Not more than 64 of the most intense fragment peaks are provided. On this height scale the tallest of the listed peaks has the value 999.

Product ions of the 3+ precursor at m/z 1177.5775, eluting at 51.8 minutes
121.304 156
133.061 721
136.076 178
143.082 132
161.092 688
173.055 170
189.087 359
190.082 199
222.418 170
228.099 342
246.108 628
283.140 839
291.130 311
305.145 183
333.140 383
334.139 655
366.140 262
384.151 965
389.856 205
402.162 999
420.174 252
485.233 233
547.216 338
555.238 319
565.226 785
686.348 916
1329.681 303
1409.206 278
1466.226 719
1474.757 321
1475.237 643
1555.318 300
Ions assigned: none made
Proposed peptide: unassigned
Neutral mass: 3529.711 Da

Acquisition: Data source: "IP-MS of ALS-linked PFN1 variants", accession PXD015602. The specimen is from Homo sapiens. Protein cleavage by trypsin. Instrument: Q Exactive; fragmentation: HCD.